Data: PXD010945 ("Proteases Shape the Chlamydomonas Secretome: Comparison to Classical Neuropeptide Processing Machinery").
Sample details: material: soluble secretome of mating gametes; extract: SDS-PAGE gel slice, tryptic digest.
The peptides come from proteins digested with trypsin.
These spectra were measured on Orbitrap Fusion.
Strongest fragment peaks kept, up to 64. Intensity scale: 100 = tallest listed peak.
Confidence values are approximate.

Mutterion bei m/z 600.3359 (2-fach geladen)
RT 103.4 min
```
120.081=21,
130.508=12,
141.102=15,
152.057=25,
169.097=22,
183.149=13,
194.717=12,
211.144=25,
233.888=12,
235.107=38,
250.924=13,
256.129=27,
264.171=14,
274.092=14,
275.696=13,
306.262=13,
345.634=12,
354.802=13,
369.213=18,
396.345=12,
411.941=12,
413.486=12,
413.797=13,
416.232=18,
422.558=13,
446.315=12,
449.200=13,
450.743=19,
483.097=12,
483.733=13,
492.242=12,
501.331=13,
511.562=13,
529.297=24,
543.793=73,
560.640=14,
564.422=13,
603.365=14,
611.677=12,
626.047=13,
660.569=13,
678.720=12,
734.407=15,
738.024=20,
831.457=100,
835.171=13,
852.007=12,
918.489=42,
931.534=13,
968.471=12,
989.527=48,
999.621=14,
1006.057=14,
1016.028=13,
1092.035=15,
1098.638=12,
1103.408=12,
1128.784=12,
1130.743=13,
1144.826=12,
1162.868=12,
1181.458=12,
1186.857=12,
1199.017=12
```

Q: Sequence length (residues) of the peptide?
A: The peptide has 11 residues.

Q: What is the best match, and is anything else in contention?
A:
* LPASPMAIMLR - 99%

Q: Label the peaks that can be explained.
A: 183.149 is a2 | 211.144 is b2 | 256.129 is internal PAS | 264.171 is b3-H2O | 369.213 is b4 | 416.232 is y7²⁺ | 450.743 is y8-H2O²⁺ | 543.793 is y10²⁺ | 603.365 is y5 | 734.407 is y6 | 831.457 is y7 | 918.489 is y8 | 989.527 is y9

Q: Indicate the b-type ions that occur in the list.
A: b2 and b4.

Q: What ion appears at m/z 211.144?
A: m/z 211.144 is assigned as b2, that is, the first 2 residues (LP), charge 1+.

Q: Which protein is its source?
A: Phosphoglycerate dehydrogenase (CHLRE_07g344550v5, A0A2K3DKU5), residues 119 to 129; number of other genes with the same peptide: 1.